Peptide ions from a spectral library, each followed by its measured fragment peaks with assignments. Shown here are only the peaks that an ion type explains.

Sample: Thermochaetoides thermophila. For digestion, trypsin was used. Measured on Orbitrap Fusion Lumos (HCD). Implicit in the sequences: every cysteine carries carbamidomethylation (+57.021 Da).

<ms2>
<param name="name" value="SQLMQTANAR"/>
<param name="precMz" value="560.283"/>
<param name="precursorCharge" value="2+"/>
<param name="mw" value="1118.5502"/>
<mz_values>216.098 791.382 904.466 660.342 329.182 532.284 431.236 199.071 643.317 774.360 312.155 217.136 360.199 887.444 642.330 245.132 460.223 198.087 1015.493 246.155 228.145 311.170 188.103 507.762</mz_values>
<intensity_values>999 933 932 662 391 310 132 84 57 56 52 48 46 45 41 33 31 30 30 27 26 25 25 25</intensity_values>
<label>"b2+" "y7+" "y8+" "y6+" "b3+" "y5+" "y4+" "b2-NH3+" "y6-NH3+" "y7-NH3+" "b3-NH3+" "int. LM-CO" "y3+" "y8-NH3+" "y6-H2O+" "int. LM" "b4+" "b2-H2O+" "y9-NH3+" "y2+" "y2-H2O+" "b3-H2O+" "a2+" "y9-H2O++"</label>
</ms2>
P(correct): 99%

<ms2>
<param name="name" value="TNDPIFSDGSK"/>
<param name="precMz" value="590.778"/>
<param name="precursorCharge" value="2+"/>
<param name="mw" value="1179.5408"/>
<mz_values>850.430 640.293 965.457 216.098 331.125 753.376 493.225 314.098 425.718 291.166 411.151 230.077 406.193 183.149 199.071 832.420 188.102 560.272 211.144 313.114 428.178 198.087 326.171 213.087 622.289 202.082</mz_values>
<intensity_values>999 486 370 338 297 221 216 165 147 138 102 93 93 85 72 66 63 59 54 47 40 38 35 31 29 27</intensity_values>
<label>"y8+" "y6+" "y9+" "b2+" "b3+" "y7+" "y5+" "b3-NH3+" "y8++" "y3+" "b4-NH3+" "int. ND" "y4+" "int. PI-CO" "b2-NH3+" "y8-H2O+" "a2+" "int. PIFSD" "int. PI" "b3-H2O+" "b4+" "b2-H2O+" "int. DPI" "int. DP" "y6-H2O+" "int. ND-CO"</label>
</ms2>
P(correct): 99%

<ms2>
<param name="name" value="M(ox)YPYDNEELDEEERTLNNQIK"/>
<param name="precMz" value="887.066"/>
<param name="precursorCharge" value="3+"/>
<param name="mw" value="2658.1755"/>
<mz_values>1175.045 283.111 1044.986 783.699 1126.518 987.473 233.128 1166.532 311.106 376.150 1373.698 865.931 1488.729 865.732 1166.039 801.408 687.354 1036.472 260.197 930.453 261.123 619.236 748.279 1601.814 978.961 986.577 1730.844 744.867 490.193 1244.663 616.344</mz_values>
<intensity_values>999 928 330 276 247 214 196 138 124 110 104 102 82 79 75 70 66 63 62 53 52 50 49 45 39 39 38 37 36 35 34</intensity_values>
<label>"y19++" "a2+" "y17++" "y19+++" "y18++" "y16++" "int. YP-CO" "y19-NH3++" "b2+" "int. PYD" "y11+" "y14++" "y12+" "precursor-CH4SO+++" "y19-H2O++" "y13++" "y11++" "y17-NH3++" "y2+" "y15++" "int. YP" "int. PYDNE" "int. PYDNEE" "y13+" "y16-NH3++" "y8+" "y14+" "y12++" "int. PYDN" "y10+" "y5+"</label>
</ms2>
P(correct): 99%

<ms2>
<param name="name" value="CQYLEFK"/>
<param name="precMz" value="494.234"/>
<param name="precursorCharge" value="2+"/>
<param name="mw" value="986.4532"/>
<mz_values>294.181 699.370 289.096 810.402 405.213 536.308 423.224 452.160 272.070 485.228 406.197 277.155 827.429 435.133 276.171 243.134 271.086 676.275 565.244 677.261 434.149 694.286 809.418 548.217 261.102</mz_values>
<intensity_values>999 929 548 488 415 354 302 290 200 185 181 145 123 118 115 104 83 79 64 52 52 46 38 37 37</intensity_values>
<label>"y2+" "y5+" "b2+" "y6-NH3+" "y3-H2O+" "y4+" "y3+" "b3+" "b2-NH3+" "precursor-H2O++" "y3-NH3+" "y2-NH3+" "y6+" "b3-NH3+" "y2-H2O+" "int. LE" "b2-H2O+" "b5-H2O+" "b4+" "b5-NH3+" "b3-H2O+" "b5+" "y6-H2O+" "b4-NH3+" "a2+"</label>
</ms2>
P(correct): 99%